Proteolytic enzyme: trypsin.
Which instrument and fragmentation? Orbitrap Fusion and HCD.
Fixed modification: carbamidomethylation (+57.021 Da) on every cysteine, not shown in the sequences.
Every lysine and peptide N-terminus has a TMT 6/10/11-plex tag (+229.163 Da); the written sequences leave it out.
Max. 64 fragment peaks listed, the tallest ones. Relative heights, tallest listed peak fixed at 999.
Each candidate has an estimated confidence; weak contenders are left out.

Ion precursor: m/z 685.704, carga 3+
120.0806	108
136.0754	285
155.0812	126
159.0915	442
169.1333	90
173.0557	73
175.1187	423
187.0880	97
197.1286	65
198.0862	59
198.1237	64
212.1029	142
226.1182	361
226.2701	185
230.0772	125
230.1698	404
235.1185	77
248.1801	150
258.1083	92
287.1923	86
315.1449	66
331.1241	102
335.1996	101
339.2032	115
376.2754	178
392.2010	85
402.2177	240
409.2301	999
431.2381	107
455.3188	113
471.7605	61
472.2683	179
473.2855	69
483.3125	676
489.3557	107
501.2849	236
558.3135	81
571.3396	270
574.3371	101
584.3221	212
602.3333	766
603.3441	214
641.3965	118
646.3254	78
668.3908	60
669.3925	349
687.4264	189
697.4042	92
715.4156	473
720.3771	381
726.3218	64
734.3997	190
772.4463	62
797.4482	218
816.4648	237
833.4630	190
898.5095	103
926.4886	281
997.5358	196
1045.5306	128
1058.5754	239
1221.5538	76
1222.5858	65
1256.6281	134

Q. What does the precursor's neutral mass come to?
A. The m/z less the proton mass (1.00728), all multiplied by 3, is 2054.090 Da.

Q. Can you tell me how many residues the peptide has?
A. 16 amino acid residues.

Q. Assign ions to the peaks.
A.
175.1187 → y(1)
409.2301 → y(3)
720.3771 → y(6)
833.4630 → y(7)
1058.5754 → y(9)
287.1923 → b(1)
483.3125 → b(3)
669.3925 → b(4)
797.4482 → b(5)
926.4886 → b(6)
997.5358 → b(7)
392.2010 → y(3)-NH3
455.3188 → a(3)
641.3965 → a(4)
339.2032 → int. PQL
159.0915 → W immonium
230.1698 → tag ion

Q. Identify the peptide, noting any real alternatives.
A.
#1 GPVWQEAPQLPVDPHR, very high, 99%

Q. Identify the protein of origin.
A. ATP-dependent RNA helicase DHX30 (DHX30, Q7L2E3), residues 425 to 440.

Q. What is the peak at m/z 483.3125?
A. m/z 483.3125 is assigned as b(3), that is, the first 3 residues (GPV), charge 1+.

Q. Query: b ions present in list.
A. b1, b3, b4, b5, b6 and b7.

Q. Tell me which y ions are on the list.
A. y1, y3, y6, y7 and y9.